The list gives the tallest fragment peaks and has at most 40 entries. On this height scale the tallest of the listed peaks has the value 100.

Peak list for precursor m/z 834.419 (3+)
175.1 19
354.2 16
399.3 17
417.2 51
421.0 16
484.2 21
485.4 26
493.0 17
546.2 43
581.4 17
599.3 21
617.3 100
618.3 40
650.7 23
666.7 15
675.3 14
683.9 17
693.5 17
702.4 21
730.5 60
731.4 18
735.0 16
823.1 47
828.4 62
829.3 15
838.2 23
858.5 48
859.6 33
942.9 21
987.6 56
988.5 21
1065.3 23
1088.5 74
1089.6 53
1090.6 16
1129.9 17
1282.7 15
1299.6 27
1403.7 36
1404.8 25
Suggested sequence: ENKNLQQ(+0.98)EISDLTEQIAEGGKR
P(correct): 0.50
Next best: ENKNLQ(+0.98)QEISDLTEQIAEGGKR (0.35); ENKNLQQEISDLTEQIAEGGKR with an M+1 precursor (0.05)
Observed mass: 2500.235 Da
Identified fragments (top candidate): y1 175.1 | b3-H2O 354.2 | y4-H2O 399.3 | y4 417.2 | y5 546.2 | b5-H2O 581.4 | b5 599.3 | y6 617.3 | y6 isotope 618.3 | y13-H2O++ 693.5 | y13++ 702.4 | y7 730.5 | y7 isotope 731.4 | prec-H2O+++ 828.4 | y8 858.5 | y8 isotope 859.6 | b16++ or y17-H2O++ 942.9 | y9 987.6 | y9 isotope 988.5 | y10 1088.5 | y10 isotope 1089.6 | y20++ 1129.9 | b11-H2O 1282.7 | y13 1403.7 | y13 isotope 1404.8

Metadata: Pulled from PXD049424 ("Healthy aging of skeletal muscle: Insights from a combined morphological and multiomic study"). The sample comes from Homo sapiens. The sample: material: skeletal muscle biopsy; clinical group: healthy (no neuromuscular disorder); extract: whole tissue protein lysate, tryptic digest. The protein sample was treated with trypsin for digestion. Which instrument and fragmentation? Orbitrap Fusion Lumos and HCD. Low-resolution MS/MS; allow 0.5 m/z on fragment masses.